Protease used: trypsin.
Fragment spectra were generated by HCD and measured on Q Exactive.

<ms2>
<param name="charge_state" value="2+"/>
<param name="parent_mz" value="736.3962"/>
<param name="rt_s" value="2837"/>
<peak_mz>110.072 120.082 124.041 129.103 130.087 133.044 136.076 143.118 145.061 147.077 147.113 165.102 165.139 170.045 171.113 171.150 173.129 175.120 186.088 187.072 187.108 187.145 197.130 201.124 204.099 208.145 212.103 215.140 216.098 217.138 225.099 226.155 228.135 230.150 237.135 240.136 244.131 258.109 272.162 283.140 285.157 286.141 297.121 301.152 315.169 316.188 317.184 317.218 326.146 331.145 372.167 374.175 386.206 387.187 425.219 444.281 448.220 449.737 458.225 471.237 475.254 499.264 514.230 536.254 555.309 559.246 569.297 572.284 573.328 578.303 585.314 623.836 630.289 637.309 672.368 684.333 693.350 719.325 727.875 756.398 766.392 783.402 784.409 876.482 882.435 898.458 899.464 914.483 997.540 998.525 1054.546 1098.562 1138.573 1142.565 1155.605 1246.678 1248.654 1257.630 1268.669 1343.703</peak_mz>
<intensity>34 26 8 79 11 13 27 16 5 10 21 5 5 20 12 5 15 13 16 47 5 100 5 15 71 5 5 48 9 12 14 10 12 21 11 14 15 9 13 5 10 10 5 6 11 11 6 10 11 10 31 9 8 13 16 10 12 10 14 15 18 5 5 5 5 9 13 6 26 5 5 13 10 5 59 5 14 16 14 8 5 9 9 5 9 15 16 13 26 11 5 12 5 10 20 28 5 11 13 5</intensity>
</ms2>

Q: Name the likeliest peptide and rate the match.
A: {"TLTKEPNNVTGLNA": "99%"}

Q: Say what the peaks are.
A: 186.09 is y2-H2O; 187.07 is y2-NH3; 187.15 is a2; 197.13 is b2-H2O; 204.10 is y2; 215.14 is b2; 272.16 is internal TGL; 285.16 is internal GLN; 315.17 is internal NVT; 316.19 is b3; 317.18 is y3; 326.15 is internal PNN; 386.21 is internal TGLN; 425.22 is internal PNNV; 444.28 is b4; 449.74 is b8 2+; 458.23 is y5-NH3; 475.25 is y5; 499.26 is b9 2+; 555.31 is b5-H2O; 569.30 is b11-H2O 2+; 573.33 is b5; 578.30 is b11 2+; 727.88 is p-NH3 2+; 784.41 is b7; 882.44 is y9-NH3; 898.46 is b8; 899.46 is y9; 997.54 is b9; 1098.56 is b10; 1138.57 is b11-NH3; 1155.61 is b11; 1257.63 is y12; 1268.67 is b12

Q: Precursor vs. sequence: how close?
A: m/z calculated: 736.3912. Resulting error: +6.8 ppm.

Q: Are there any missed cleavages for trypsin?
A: Missed after K4; count 1.

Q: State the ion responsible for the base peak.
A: The ion observed at m/z 187.145 is a2. It represents the first 2 residues (TL), charge 1+, minus CO.

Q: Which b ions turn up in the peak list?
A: b2, b3, b4, b5, b7, b8, b9, b10, b11 and b12.